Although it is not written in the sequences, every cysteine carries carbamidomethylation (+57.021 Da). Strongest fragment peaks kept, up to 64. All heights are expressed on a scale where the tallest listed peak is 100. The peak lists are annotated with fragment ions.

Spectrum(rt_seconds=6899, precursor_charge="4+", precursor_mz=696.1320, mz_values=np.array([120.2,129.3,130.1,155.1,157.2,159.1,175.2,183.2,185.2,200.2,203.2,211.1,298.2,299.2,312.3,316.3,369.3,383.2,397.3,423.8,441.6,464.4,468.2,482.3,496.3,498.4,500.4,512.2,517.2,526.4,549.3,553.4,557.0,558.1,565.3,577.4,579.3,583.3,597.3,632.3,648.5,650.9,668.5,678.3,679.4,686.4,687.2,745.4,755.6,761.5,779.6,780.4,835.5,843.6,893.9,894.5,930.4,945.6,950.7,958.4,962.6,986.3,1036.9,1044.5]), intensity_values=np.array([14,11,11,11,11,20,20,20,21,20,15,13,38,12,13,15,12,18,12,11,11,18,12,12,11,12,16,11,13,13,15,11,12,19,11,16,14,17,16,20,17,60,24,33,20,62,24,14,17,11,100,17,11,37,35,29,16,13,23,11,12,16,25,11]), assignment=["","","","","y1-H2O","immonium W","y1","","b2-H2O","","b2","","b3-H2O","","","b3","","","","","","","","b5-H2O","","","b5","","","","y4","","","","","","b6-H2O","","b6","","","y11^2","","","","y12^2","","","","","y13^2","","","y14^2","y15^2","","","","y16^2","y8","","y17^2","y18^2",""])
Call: TTLLAPLTALTQWAADRPALQTLCR
How sure: about even, 50%
Close rivals: TTLLAPLTALTQWAADRPALQTICR [about even, 50%]
The I/L forms fit the peaks equally well.
Observed mass: 2780.499 Da

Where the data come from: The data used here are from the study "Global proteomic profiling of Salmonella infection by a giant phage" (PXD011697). Sample details: organism: Salmonella enterica serovar Typhimurium; material: cells; medium: M9CA medium with glucose. Cleavage enzyme: trypsin. The instrument was Orbitrap Fusion Lumos. Fragments were measured at unit resolution, so match them within 0.5 m/z.